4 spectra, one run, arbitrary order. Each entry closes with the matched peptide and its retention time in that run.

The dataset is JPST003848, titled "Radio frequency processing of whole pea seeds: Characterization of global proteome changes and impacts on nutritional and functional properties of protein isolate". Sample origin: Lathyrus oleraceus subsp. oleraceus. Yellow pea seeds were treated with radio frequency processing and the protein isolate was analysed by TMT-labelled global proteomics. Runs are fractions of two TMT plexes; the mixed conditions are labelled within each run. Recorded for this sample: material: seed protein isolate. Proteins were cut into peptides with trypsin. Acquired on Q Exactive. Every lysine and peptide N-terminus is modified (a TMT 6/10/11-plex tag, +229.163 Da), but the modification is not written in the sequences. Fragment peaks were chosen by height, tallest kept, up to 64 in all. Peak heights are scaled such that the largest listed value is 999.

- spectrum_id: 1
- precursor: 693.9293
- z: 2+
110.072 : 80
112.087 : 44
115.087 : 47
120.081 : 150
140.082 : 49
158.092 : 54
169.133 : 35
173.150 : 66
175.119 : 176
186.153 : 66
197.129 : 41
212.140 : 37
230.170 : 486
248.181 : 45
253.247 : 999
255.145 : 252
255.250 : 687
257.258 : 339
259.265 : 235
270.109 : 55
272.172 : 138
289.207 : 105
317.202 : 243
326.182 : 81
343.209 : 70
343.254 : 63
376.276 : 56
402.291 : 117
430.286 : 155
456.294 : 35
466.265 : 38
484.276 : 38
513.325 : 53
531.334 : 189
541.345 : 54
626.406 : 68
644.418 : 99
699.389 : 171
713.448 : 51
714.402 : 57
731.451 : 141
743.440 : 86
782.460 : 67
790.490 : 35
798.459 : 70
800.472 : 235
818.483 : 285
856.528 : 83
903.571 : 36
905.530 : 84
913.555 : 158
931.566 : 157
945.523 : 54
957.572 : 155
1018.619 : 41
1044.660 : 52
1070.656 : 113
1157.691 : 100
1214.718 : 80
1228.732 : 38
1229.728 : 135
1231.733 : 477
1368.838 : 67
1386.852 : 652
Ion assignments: y1 +R 175.119, y2 +P 272.172, y3 +A 343.209, y4 +I 456.294, y7 +SSL 743.440, y8 +L 856.528, y9 +T 957.572, y10 +I 1070.656, b1 +S 317.202, b2 +I 430.286, b3 +T 531.334, b4 +L 644.418, b5 +S 731.451, b6 +S 818.483, b7 +L 931.566, y1-NH3 158.092, y2-NH3 255.145, y3-NH3 326.182, b3-H2O 513.325, b4-H2O 626.406, b6-H2O 800.472, b7-H2O 913.555, a1 289.207, a2 402.291, a6 790.490, a7 903.571, prec 1386.852, imm. R-NH3 112.087, whole tag 230.170
Possible peptides:
* SITLSSLIAPR (confidence 99%)
Recorded at 65.4 min

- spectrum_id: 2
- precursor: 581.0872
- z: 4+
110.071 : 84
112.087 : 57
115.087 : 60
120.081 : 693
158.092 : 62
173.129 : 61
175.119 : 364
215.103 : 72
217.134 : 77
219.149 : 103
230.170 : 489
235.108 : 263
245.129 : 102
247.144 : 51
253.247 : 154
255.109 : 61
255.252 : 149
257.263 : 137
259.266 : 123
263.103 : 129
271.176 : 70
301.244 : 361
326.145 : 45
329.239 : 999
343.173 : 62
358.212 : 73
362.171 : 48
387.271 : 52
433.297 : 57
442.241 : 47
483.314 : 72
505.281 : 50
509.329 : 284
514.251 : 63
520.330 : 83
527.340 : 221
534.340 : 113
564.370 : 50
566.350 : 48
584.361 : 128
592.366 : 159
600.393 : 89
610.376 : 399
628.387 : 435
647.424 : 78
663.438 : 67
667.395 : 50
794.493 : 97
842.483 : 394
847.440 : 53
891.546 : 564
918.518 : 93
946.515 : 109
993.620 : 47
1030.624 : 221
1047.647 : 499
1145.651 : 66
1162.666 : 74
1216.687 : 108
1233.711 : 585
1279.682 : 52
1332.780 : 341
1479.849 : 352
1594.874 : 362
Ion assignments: y1 +R 175.119, y3 +VI 387.271, y4 +F 534.340, y5 +L 647.424, y6 +F 794.493, y7 +P 891.546, y8 +R 1047.647, y9 +D 1162.666, y10 +A 1233.711, y11 +V 1332.780, y12 +F 1479.849, y13 +D 1594.874, b1 +V 329.239, b3 +PT 527.340, b4 +T 628.387, b6 +VD 842.483, y1-NH3 158.092, y2-NH3 271.176, y8-NH3 1030.624, y9-NH3 1145.651, y10-NH3 1216.687, b3-H2O 509.329, b4-H2O 610.376, a1 301.244, a4 600.393, internal VD 215.103, internal PF-CO 217.134, internal FV-CO 219.149, internal DF-CO 235.108, internal PF 245.129, internal FV 247.144, internal DF 263.103, internal ADR 343.173, internal PFL 358.212, internal VDF 362.171, internal VADR 442.241, internal PFLF 505.281, internal PTTVD 514.251, imm. R-NH3 112.087, imm. F 120.081, whole tag 230.170
Possible peptides:
* VPTTVDFVADRPFLFVIR (confidence 99%)
Recorded at 82.8 min

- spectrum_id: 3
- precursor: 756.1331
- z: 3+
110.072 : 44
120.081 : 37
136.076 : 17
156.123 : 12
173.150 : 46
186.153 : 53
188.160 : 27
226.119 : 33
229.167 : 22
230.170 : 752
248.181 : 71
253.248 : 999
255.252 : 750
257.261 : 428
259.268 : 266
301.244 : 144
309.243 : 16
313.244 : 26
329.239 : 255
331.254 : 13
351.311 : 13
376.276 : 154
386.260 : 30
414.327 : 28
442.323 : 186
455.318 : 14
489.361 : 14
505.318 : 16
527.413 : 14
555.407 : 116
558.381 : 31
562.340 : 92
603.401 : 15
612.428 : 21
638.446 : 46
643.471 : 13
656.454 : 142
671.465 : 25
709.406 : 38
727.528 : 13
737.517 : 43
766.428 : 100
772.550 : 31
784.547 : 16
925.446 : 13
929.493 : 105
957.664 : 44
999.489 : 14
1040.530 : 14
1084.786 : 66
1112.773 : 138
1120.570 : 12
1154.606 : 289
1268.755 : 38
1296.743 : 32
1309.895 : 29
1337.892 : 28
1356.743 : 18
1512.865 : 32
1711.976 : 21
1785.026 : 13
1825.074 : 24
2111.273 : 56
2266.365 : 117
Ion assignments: y1 +K 376.276, y2 +E 505.318, y3 +G 562.340, y4 +F 709.406, y5 +G 766.428, y6 +Y 929.493, y8 +PQ 1154.606, y11 +TVK 1711.976, y12 +L 1825.074, b1 +V 329.239, b2 +I 442.323, b3 +L 555.407, b4 +T 656.454, b6 +VK 1112.773, b8 +PQ 1337.892, y7-NH3 1040.530, b4-H2O 638.446, b5-H2O 737.517, a1 301.244, a2 414.327, a3 527.413, a6 1084.786, a8 1309.895, prec 2266.365, internal TVK 558.381, internal LTVK 671.465, imm. F 120.081, imm. Y 136.076, whole tag 230.170
Possible peptides:
* VILTVKPQYGFGEK (confidence 99%)
Recorded at 62.0 min

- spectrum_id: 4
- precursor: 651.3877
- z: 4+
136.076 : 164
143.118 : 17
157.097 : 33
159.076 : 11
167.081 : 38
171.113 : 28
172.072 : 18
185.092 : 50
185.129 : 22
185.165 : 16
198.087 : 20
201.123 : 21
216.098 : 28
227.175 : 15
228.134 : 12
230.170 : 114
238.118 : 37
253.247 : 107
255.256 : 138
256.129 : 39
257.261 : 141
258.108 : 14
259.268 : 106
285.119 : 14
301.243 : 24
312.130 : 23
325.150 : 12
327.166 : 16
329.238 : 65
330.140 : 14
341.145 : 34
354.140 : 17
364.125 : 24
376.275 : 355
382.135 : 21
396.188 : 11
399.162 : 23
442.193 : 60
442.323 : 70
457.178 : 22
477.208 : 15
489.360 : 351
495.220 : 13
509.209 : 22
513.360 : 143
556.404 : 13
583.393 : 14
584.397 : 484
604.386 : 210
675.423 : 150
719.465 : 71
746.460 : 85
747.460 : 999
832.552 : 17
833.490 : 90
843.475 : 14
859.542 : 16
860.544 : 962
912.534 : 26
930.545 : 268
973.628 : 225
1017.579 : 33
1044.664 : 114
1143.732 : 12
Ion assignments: y1 +K 376.275, y2 +I 489.360, y3 +D 604.386, y4 +A 675.423, y5 +A 746.460, y6 +S 833.490, y7 +P 930.545, y8 +S 1017.579, b1 +V 329.238, b2 +I 442.323, b3 +A 513.360, b4 +A 584.397, b5 +Y 747.460, b6 +L 860.544, b7 +L 973.628, b8 +A 1044.664, b9 +V 1143.732, y7-H2O 912.534, a1 301.243, a4 556.404, a5 719.465, a6 832.552, internal AV-CO 143.118, internal SP-CO 157.097, internal SA 159.076, internal SP-H2O 167.081, internal AV 171.113, internal GN 172.072, internal SP 185.092, internal IA 185.129, internal NT-H2O 198.087, internal NT 216.098, internal LL 227.175, internal LGG 228.134, internal PSA-H2O 238.118, internal PSA 256.129, internal AAD 258.108, internal PSAA 327.166, internal GGNT 330.140, internal PSAAD 442.193, imm. Y 136.076, whole tag 230.170
Possible peptides:
* VIAAYLLAVLGGNTSPSAADIK (confidence 99%)
Recorded at 101.2 min